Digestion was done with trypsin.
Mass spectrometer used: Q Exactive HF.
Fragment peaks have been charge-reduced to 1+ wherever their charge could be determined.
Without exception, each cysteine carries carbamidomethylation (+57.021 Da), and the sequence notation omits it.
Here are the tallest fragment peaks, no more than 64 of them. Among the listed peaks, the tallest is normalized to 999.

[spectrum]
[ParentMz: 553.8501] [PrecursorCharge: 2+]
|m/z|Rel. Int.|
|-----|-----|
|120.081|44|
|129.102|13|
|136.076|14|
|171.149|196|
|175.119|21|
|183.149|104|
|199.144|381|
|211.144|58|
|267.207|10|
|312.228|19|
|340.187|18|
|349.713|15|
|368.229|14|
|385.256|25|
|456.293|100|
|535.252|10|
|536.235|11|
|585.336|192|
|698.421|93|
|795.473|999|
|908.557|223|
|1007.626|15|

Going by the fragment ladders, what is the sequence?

At charge 2+, a precursor m/z of 553.8501 gives a neutral mass of 1105.686 Da.

Series: y; read from: C-terminus; start: water plus a proton (19.018):
y1 175.119: +156.101 = R
y3 385.256: +210.137 = perhaps L/I + P (order unknown)
y4 456.293: +71.037 = A
y5 585.336: +129.043 = E
y6 698.421: +113.085 = L/I
y7 795.473: +97.052 = P
y8 908.557: +113.084 = L/I
y9 1007.626: +99.069 = V
MH+ minus the last y ion: 99.07 = V

b ions, from the N-terminus, starting at a proton (1.007):
b2 199.144: +198.137 = a mass that would fit V + V
b3 312.228: +113.084 = L/I

Reading, N- to C-terminus: VVLPLEA{210.137}R (unresolved stretches are given as masses). L stands for leucine or isoleucine, which have the same mass.

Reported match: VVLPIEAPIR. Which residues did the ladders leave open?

210.137: PI, 210.137 by calculation
The whole peptide comes to 1105.686 Da, against 1105.686 measured.

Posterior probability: 0.99
Marked peaks: a2 = 171.15 | y1 = 175.12 | int. LP-CO = 183.15 | b2 = 199.14 | int. LP = 211.14 | b3 = 312.23 | int. PIE = 340.19 | y6^2+ = 349.71 | y3-NH3 = 368.23 | y3 = 385.26 | y4 = 456.29 | y5 = 585.34 | y6 = 698.42 | y7 = 795.47 | y8 = 908.56 | y9 = 1007.63